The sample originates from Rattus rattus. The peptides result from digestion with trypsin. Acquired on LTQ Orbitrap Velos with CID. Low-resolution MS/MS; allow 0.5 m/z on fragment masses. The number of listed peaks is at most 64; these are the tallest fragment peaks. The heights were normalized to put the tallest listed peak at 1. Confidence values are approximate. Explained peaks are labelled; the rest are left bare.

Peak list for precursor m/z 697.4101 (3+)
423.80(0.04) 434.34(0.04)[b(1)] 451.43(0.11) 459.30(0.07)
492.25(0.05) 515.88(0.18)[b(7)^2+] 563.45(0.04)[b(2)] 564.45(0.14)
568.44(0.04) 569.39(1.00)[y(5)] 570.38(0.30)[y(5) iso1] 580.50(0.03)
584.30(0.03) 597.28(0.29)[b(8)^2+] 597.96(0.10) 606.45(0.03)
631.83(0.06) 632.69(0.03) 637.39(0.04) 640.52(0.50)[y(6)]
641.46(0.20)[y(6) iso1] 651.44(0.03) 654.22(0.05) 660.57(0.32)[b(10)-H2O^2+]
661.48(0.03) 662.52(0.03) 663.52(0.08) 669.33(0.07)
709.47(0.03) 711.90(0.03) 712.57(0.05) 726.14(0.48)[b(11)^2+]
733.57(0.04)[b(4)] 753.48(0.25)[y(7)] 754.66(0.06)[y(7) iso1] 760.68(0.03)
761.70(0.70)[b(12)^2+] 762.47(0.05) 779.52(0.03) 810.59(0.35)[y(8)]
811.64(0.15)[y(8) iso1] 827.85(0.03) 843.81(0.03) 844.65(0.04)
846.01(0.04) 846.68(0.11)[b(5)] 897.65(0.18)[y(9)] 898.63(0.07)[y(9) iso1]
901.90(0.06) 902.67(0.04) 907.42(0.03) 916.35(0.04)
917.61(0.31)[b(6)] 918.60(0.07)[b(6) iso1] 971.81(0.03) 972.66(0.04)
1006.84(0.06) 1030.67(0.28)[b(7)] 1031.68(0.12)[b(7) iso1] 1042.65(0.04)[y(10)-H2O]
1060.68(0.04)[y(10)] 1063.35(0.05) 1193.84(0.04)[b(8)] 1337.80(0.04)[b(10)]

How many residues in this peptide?
17 residues in total.

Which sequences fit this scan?
[iTRAQ8plex]-EEGILALYSGIAPALLR, 99%

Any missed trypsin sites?
The peptide contains none.